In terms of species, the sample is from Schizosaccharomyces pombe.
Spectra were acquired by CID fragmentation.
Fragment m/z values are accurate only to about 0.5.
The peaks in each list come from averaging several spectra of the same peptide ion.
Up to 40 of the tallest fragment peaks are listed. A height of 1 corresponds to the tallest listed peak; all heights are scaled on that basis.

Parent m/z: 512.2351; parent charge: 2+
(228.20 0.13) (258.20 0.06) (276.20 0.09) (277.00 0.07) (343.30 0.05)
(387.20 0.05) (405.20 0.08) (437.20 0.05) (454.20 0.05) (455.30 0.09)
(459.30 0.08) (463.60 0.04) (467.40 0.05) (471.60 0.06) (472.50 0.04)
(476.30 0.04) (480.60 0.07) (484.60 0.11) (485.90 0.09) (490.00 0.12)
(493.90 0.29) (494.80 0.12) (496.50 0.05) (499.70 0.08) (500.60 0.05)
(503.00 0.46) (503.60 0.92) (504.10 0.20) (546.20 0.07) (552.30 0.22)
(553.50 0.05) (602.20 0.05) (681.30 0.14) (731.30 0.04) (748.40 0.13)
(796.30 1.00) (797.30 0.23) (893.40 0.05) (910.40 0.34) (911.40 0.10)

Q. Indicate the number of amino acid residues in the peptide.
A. 8 residues.

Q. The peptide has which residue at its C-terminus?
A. K, that is, lysine.

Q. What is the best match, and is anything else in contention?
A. INDEFEEK (confidence 0.99)

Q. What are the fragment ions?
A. 276.20: y2; 405.20: y3; 552.30: y4; 681.30: y5; 796.30: y6; 910.40: y7; 228.20: b2; 343.30: b3; 748.40: b6; 258.20: y2-H2O; 387.20: y3-H2O; 893.40: y7-NH3; 454.20: b4-H2O; 455.30: b4-NH3; 602.20: b5-NH3; 731.30: b6-NH3; 503.60: p-H2O^2+; 797.30: y6 isotope; 911.40: y7 isotope

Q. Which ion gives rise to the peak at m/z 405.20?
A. m/z 405.20 is identified as y3, representing the last 3 residues (EEK), charge 1+.

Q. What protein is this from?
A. Small ribosomal subunit protein mS45 (bot1, O60096), residues 173 to 180.

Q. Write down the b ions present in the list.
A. b2, b3 and b6.